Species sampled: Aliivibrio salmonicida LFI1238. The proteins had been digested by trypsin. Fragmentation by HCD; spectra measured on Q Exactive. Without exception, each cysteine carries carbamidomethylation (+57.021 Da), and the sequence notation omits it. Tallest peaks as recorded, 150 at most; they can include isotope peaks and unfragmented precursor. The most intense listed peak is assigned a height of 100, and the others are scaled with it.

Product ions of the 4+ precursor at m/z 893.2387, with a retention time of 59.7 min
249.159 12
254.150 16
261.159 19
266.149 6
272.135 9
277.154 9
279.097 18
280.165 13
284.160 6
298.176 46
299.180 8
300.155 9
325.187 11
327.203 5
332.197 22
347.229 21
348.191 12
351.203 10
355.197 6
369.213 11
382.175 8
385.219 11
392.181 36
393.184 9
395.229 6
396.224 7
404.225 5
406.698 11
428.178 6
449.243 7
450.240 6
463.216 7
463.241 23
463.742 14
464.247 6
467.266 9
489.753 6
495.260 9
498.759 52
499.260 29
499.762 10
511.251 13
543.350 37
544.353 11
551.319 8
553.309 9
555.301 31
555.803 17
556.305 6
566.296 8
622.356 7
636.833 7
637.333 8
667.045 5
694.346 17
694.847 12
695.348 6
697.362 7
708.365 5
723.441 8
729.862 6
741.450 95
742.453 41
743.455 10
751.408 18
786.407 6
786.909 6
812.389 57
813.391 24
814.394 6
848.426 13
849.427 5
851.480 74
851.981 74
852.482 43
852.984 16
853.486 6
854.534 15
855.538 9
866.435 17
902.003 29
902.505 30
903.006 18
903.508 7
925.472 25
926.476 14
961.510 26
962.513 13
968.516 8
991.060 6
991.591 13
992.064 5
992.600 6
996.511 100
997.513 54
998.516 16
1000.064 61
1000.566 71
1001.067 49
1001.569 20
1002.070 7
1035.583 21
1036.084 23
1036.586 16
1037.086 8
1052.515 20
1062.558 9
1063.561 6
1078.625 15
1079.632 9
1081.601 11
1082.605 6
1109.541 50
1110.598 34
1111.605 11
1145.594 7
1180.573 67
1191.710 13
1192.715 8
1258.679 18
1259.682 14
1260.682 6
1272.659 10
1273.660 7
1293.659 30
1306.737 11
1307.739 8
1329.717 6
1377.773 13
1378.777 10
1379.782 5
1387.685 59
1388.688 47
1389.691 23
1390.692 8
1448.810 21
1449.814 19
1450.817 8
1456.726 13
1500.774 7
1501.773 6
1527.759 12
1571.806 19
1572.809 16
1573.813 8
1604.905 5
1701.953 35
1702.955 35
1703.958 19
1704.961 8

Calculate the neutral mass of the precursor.
3568.926 Da, which is the difference m/z − 1.00728 multiplied by 4.

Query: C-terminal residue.
K = lysine.

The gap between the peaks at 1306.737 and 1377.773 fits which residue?
The gap comes to 71.036. The residue that fits is alanine (A), residue mass 71.037.

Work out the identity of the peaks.
y3 347.229
y5 543.350
y7 741.450
y8 854.534
y9 991.591
y10 1078.625
y11 1191.710
y12 1306.737
y13 1377.773
y14 1448.810
y16 1604.905
y17 1701.953
y17^2+ 851.480
y18^2+ 902.003
y20^2+ 1000.064
y20^3+ 667.045
y21^2+ 1035.583
b2 272.135
b3 385.219
b5 553.309
b7 697.362
b8 812.389
b8^2+ 406.698
b9 925.472
b9^2+ 463.241
b10 996.511
b10^2+ 498.759
b11^2+ 555.301
b12 1272.659
b12^2+ 636.833
b13 1387.685
b13^2+ 694.346
b14 1500.774
b15 1571.806
b15^2+ 786.407
y7-18 723.441
y20-18^2+ 991.060
b10-18^2+ 489.753
a10 968.516
int LY-28 249.159
int PGV 254.150
int PVS-18 266.149
int LY 277.154
int YD 279.097
int PVT-18 280.165
int PVS 284.160
int PVT 298.176
int DLA 300.155
int PGVA 325.187
int ALY 348.191
int VTPG 355.197
int APVT 369.213
int LYD 392.181
int PVTP 395.229
int PGVAA 396.224
int PAGSD 428.178
int ALYD 463.216
int PGVAAD 511.251
int PVTPGV 551.319
int PVT isotope 299.180
int LYD isotope 393.184
b9^2+ isotope 463.742
b9^2+ 2nd isotope 464.247
b10^2+ isotope 499.260
b10^2+ 2nd isotope 499.762
y5 isotope 544.353
b11^2+ isotope 555.803
b11^2+ 2nd isotope 556.305
b12^2+ isotope 637.333
b13^2+ isotope 694.847
b13^2+ 2nd isotope 695.348
y7 isotope 742.453
y7 2nd isotope 743.455
b15^2+ isotope 786.909
b8 isotope 813.391
b8 2nd isotope 814.394
y17^2+ isotope 851.981
y17^2+ 2nd isotope 852.482
y17^2+ 3rd isotope 852.984
y8 isotope 855.538
y18^2+ isotope 902.505
y18^2+ 2nd isotope 903.006
y18^2+ 3rd isotope 903.508
b9 isotope 926.476
y9 isotope 992.600
b10 isotope 997.513
b10 2nd isotope 998.516
y20^2+ isotope 1000.566
y20^2+ 2nd isotope 1001.067
y20^2+ 3rd isotope 1001.569
y21^2+ isotope 1036.084
y21^2+ 2nd isotope 1036.586
y21^2+ 3rd isotope 1037.086
y10 isotope 1079.632
y11 isotope 1192.715
b12 isotope 1273.660
y12 isotope 1307.739
y13 isotope 1378.777
y13 2nd isotope 1379.782
b13 isotope 1388.688
b13 2nd isotope 1389.691
b13 3rd isotope 1390.692
y14 isotope 1449.814
y14 2nd isotope 1450.817
b14 isotope 1501.773
b15 isotope 1572.809
b15 2nd isotope 1573.813
y17 isotope 1702.955
y17 2nd isotope 1703.958
y17 3rd isotope 1704.961

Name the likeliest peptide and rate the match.
N(deam)RLPAGSDLALYDIAPVTPGVAADLSHIPTPVSIK
Match probability: 98%

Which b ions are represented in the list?
b2, b3, b5, b7, b8, b9, b10, b11, b12, b13, b14 and b15.

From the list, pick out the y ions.
y3, y5, y7, y8, y9, y10, y11, y12, y13, y14, y16, y17, y18, y20 and y21.